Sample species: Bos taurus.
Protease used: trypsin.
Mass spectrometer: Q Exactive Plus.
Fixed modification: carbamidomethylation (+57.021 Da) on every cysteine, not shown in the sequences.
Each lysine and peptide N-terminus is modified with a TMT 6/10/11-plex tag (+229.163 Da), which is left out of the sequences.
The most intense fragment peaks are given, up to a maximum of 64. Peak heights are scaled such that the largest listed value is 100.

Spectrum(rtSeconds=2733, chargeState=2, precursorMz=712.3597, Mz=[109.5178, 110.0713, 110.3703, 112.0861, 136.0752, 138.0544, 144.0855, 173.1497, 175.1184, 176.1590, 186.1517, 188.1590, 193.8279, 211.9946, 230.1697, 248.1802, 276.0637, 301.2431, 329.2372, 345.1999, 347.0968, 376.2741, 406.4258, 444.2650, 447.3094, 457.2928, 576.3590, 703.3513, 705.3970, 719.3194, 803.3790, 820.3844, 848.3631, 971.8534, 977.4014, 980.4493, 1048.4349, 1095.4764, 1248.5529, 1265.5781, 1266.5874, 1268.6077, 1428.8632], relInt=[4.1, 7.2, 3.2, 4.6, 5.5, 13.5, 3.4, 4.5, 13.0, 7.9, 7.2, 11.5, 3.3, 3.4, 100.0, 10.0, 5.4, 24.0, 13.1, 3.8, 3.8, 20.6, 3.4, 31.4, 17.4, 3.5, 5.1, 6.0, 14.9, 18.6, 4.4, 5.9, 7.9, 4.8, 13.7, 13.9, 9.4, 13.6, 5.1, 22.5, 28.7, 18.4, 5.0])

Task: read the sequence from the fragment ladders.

A precursor at m/z 712.3597 with charge 2+ means a neutral mass of 1422.705 Da.

The y series goes from the C-terminus, and its starting value is water plus a proton (19.018):
y1 376.2741: +357.2563 = K(+229.16)
y2 447.3094: +71.0353 = A
y3 576.3590: +129.0496 = E
y4 705.3970: +129.0380 = E
y6 980.4493: +275.0523 = maybe C(+57.02) + D; order not shown
y7 1095.4764: +115.0271 = D
The gap from the last y ion to the whole peptide (MH+) is 328.24, which corresponds to V with the terminal +229.16

b ions in order from the N-terminus, measured from a proton (1.007):
b1 329.2372: +328.2299 = V with the terminal +229.16
b2 444.2650: +115.0278 = D
b4 719.3194: +275.0544 = maybe C(+57.02) + D; order not shown
b5 848.3631: +129.0437 = E
b6 977.4014: +129.0383 = E
b7 1048.4349: +71.0335 = A
From the last b ion to the whole peptide (MH+ - H2O): 357.27 = K(+229.16)

What the steps support is VD{275.0544}EEAK; they leave the rest open.

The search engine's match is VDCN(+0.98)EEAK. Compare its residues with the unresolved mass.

The gap of 275.0544 is C(+57.02)N(+0.98), calculated 275.058.
Peptide mass: 1422.707 Da (calculated).

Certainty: very high, 99%
Peaks accounted for:
230.17 cleaved tag
301.24 a1
329.24 b1
376.27 y1
444.27 b2
447.31 y2
576.36 y3
703.35 parent-H2O^2
705.40 y4
719.32 b4
848.36 b5
977.40 b6
980.45 y6
1048.43 b7
1095.48 y7